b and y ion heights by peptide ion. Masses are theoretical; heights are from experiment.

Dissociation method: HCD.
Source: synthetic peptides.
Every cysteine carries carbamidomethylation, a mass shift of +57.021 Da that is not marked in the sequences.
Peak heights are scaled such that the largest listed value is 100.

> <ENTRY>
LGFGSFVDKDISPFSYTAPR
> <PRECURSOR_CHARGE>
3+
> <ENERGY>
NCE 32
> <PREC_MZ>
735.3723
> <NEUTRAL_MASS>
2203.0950
#m/z	Abundance	ion
171.113	12.0	b2
175.119	4.0	y1
272.172	14.0	y2
304.164	2.0	y5²⁺
318.181	4.0	b3
343.209	15.0	y3
375.203	3.0	b4
444.257	38.0	y4
462.235	2.0	b5
469.740	45.0	y8²⁺
513.256	8.0	y9²⁺
533.764	7.0	b10²⁺
590.306	1.0	b11²⁺
607.320	36.0	y5
609.303	4.0	b6
633.822	2.0	b12²⁺
682.348	2.0	b13²⁺
691.359	8.0	y12²⁺
694.352	100.0	y6
708.372	4.0	b7
748.873	6.0	y13²⁺
798.407	7.0	y14²⁺
799.398	2.0	b15²⁺
823.398	7.0	b8
841.420	44.0	y7
871.941	6.0	y15²⁺
915.457	5.0	y16²⁺
931.454	2.0	b17²⁺
938.473	98.0	y8
943.968	13.0	y17²⁺
951.493	3.0	b9
1017.502	6.0	y18²⁺
1025.505	43.0	y9
1046.013	15.0	y19²⁺
1066.520	23.0	b10
1138.589	10.0	y10
1179.604	8.0	b11
1253.616	14.0	y11
1266.636	15.0	b12
1381.711	4.0	y12
1496.738	5.0	y13
1595.806	1.0	y14

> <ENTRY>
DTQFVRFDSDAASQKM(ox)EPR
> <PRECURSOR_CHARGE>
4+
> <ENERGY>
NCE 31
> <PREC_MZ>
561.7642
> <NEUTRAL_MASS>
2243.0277
#m/z	Abundance	ion
175.119	25.6	y1
217.082	23.3	b2
272.172	74.4	y2
338.676	4.7	y5²⁺
345.140	7.0	b3
374.193	2.3	b6²⁺
401.214	4.7	y3
446.221	14.0	y7²⁺
481.740	11.6	y8²⁺
517.258	25.6	y9²⁺
548.250	18.6	y4
548.757	7.0	b9²⁺
551.927	23.3	y14³⁺
574.772	4.7	y10²⁺
584.949	34.9	y15³⁺
618.288	11.6	y11²⁺
633.972	95.4	y16³⁺
675.801	4.7	y12²⁺
676.345	16.3	y5
676.658	100.0	y17³⁺
749.336	7.0	y13²⁺
804.403	7.0	y6
891.435	9.3	y7

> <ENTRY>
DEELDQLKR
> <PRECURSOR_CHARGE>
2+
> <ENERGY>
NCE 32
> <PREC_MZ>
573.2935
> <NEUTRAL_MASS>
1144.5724
#m/z	Abundance	ion
175.119	35.0	y1
245.077	100.0	b2
272.682	3.0	y4²⁺
303.214	18.0	y2
330.195	6.0	y5²⁺
374.119	60.0	b3
386.737	18.0	y6²⁺
416.298	16.0	y3
451.259	28.0	y7²⁺
487.203	6.0	b4
515.780	17.0	y8²⁺
544.357	44.0	y4
602.230	4.0	b5
659.383	76.0	y5
730.289	2.0	b6
772.468	54.0	y6
843.373	1.0	b7
901.510	42.0	y7